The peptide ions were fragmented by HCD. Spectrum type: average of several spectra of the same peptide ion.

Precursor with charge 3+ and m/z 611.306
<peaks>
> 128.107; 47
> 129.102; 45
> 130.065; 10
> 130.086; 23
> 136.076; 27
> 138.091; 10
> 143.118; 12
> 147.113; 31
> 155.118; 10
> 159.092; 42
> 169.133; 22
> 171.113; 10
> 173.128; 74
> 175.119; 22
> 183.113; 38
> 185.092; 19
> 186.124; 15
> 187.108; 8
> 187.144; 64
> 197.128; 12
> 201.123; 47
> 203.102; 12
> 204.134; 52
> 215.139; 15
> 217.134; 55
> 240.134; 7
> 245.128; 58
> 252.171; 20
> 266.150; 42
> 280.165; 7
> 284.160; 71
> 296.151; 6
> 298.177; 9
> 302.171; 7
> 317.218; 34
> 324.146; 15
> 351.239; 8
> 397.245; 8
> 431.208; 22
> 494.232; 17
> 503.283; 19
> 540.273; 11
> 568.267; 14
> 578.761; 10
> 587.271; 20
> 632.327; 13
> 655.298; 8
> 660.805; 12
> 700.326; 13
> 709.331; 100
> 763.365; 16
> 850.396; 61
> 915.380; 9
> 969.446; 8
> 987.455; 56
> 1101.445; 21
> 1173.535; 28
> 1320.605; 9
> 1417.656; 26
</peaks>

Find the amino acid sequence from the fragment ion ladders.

The precursor has m/z 611.306 and charge 3+, which gives a neutral mass of 1830.896 Da.

y ions read from the C-terminal end; the starting point is water plus a proton (19.018):
y1 147.113: +128.095 = K
y2 204.134: +57.021 = G
y3 317.218: +113.084 = L/I
y(n) 503.283: +186.065 = possibly W, or A + D, or E + G
y(n) 632.327: +129.044 = E
y(n) 763.365: +131.038 = M
y(n) 850.396: +87.031 = S
y(n) 987.455: +137.059 = H
y(n) 1173.535: +186.080 = W
y(n) 1320.605: +147.070 = F
y(n) 1417.656: +97.051 = P
How far from the last y ion to MH+? 414.25 = an unresolved gap

Starting from a proton (1.007), the b series reads from the N-terminus:
b2 201.123: +200.116 = possibly L/I + S, or T + V
b3 302.171: +101.048 = T

From b 302.171, y 1417.656 and the neutral mass: 113.08 = L/I

The steps fix [gap 200.116]TLPFWHSME[gap 186.065]LGK, where a mass stands for residues that they leave open. I and L are not distinguished.

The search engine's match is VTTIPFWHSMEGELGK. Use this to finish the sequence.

Gap 200.116 -> VT (200.116)
Gap 186.065 -> GE (186.064)
Total: 1830.897 Da calculated, 1830.896 Da from the precursor.

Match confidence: near certain, 99%
Ion assignments:
- y12 2+, 709.331
- a2, 173.128
- b3-H2O, 284.160
- int(TI-CO), 187.144
- y8, 850.396
- int(PF), 245.128
- y9, 987.455
- int(PF-CO), 217.134
- y2, 204.134
- b2, 201.123
- y1-H2O, 129.102
- immonium W, 159.092
- b2-H2O, 183.113
- y3, 317.218
- y1, 147.113
- y10, 1173.535
- y12, 1417.656
- y1-NH3, 130.086
- int(PFW), 431.208
- y10 2+, 587.271
- y5, 503.283
- int(TT-H2O), 185.092
- y9 2+, 494.232
- y7, 763.365
- y2-H2O, 186.124
- int(TI), 215.139
- int(WH), 324.146
- int(PFWH), 568.267
- y12-H2O 2+, 700.326
- y6, 632.327
- y11 2+, 660.805
- int(TT), 203.102
- int(LG-CO), 143.118
- int(TI-H2O), 197.128
- y10-NH3 2+, 578.761
- int(LG), 171.113
- y11, 1320.605
- int(PFWHS), 655.298
- b4-H2O, 397.245
- y9-H2O, 969.446
- y2-NH3, 187.108
- b3, 302.171
- int(WH-CO), 296.151